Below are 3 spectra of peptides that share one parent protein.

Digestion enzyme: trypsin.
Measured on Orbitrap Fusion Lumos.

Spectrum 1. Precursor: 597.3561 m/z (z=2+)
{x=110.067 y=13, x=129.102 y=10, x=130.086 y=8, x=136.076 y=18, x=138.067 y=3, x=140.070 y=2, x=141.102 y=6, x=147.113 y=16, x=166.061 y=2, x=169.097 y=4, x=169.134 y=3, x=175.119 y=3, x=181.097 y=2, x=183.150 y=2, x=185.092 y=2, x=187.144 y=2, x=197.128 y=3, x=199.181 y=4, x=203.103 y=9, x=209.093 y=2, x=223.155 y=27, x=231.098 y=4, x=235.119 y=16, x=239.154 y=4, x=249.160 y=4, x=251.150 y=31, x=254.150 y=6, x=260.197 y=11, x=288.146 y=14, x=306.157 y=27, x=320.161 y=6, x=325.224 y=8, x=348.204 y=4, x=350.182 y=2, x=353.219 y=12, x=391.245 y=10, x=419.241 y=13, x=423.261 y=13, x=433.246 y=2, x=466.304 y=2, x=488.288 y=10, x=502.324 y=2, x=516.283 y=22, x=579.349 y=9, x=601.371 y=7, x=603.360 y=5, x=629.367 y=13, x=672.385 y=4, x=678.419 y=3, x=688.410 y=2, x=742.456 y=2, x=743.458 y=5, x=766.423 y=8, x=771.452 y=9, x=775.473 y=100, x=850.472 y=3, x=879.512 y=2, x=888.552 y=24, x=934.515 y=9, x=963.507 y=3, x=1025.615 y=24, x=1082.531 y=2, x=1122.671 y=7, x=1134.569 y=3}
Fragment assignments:
y1-H2O+ 129.102
y1-NH3+ 130.086
immonium Y 136.076
a2+ 141.102
y1+ 147.113
b2+ 169.097
internal PV-CO 169.134
internal PV 197.128
internal HL-CO 223.155
internal PH 235.119
internal HL 251.150
internal PVG 254.150
y2+ 260.197
b3-H2O+ 288.146
b3+ 306.157
internal GVY 320.161
internal PHL 348.204
internal PVGV 353.219
a4+ 391.245
b4+ 419.241
y3+ 423.261
internal GVYI 433.246
internal PVGVY 516.283
y5+ 579.349
internal PVGVYI 629.367
b7+ 672.385
y6+ 678.419
a8+ 743.458
b8+ 771.452
y7+ 775.473
y8+ 888.552
b9+ 934.515
y9+ 1025.615
y10+ 1122.671
Candidate peptides: {"APHLPVGVYIK": "99%"}

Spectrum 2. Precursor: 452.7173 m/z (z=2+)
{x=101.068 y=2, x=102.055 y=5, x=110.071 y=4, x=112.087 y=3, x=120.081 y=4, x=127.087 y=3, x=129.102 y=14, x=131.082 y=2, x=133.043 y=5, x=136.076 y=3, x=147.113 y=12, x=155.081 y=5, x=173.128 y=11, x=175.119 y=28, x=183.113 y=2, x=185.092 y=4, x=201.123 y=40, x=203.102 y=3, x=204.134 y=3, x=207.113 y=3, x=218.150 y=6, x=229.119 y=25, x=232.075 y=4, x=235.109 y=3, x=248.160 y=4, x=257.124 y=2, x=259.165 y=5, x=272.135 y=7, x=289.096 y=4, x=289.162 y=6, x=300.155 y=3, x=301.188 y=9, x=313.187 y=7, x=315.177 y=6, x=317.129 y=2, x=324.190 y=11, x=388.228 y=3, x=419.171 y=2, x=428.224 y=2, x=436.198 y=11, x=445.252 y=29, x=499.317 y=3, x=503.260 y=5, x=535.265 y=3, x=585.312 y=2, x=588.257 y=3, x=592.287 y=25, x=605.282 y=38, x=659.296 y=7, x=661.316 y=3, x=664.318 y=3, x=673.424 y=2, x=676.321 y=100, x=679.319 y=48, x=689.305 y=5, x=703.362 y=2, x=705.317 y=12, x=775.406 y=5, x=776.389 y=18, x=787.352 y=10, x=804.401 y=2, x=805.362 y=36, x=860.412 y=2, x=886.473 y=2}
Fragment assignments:
immonium E 102.055
immonium R-NH3 112.087
immonium C(cam) 133.043
y1+ 175.119
a2+ 201.123
b2+ 229.119
internal AC[Carbamidomethyl] 232.075
y2-NH3+ 272.135
internal AC[Carbamidomethyl]G 289.096
y2+ 289.162
b3+ 300.155
internal C[Carbamidomethyl]GV 317.129
y3+ 388.228
y4-NH3+ 428.224
y4+ 445.252
y5-NH3+ 588.257
y5+ 605.282
y6-NH3+ 659.296
y6+ 676.321
y7-H2O+ 787.352
y7+ 805.362
Candidate peptides: {"VEAC[Carbamidomethyl]GVNR": "99%"}

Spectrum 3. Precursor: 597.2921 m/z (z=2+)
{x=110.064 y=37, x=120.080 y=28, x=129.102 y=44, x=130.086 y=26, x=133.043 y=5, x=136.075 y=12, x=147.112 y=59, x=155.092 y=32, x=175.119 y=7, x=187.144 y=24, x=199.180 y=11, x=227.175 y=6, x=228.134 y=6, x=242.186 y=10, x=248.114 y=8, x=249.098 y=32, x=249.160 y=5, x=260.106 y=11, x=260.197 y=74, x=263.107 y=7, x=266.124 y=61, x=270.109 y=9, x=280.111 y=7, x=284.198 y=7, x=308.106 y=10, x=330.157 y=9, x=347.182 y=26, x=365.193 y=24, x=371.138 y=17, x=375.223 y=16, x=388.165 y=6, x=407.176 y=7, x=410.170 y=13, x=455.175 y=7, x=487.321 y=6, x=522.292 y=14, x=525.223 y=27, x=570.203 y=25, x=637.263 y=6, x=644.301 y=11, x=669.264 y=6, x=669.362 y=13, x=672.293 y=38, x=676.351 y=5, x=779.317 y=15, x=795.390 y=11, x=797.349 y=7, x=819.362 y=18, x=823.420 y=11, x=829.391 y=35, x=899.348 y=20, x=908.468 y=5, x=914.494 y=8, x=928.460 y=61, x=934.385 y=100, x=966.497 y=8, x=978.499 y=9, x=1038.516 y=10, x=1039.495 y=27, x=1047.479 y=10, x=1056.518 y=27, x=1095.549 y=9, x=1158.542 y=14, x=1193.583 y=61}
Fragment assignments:
immonium F 120.080
y1-H2O+ 129.102
y1-NH3+ 130.086
immonium C(cam) 133.043
y1+ 147.112
internal QV 228.134
y2-H2O+ 242.186
b2-H2O+ 248.114
b2-NH3+ 249.098
internal VC[Carbamidomethyl] 260.106
y2+ 260.197
b2+ 266.124
internal C[Carbamidomethyl]F-CO 280.111
internal C[Carbamidomethyl]F 308.106
b3-H2O+ 347.182
b3+ 365.193
y3+ 375.223
internal QVC[Carbamidomethyl] 388.165
internal VC[Carbamidomethyl]F 407.176
internal FFD 410.170
internal C[Carbamidomethyl]FF 455.175
y4+ 522.292
b4+ 525.223
internal C[Carbamidomethyl]FFD 570.203
a5+ 644.301
y5+ 669.362
b5+ 672.293
b6+ 819.362
y6+ 829.391
y7+ 928.460
b7+ 934.385
y8-H2O+ 1038.516
y8-NH3+ 1039.495
b8+ 1047.479
y8+ 1056.518
precursor+ 1193.583
Candidate peptides: {"HQVC[Carbamidomethyl]FFDLK": "99%"}

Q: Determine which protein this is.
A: PPIase cyclophilin-type domain-containing protein (g.29713, A0A1B6EKL9, Cuerna arida).

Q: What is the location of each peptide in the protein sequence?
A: APHLPVGVYIK (33-43), HQVCFFDLK (170-178), VEACGVNR (326-333).

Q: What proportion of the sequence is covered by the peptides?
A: They cover 8% of the protein, 28 of its 333 residues.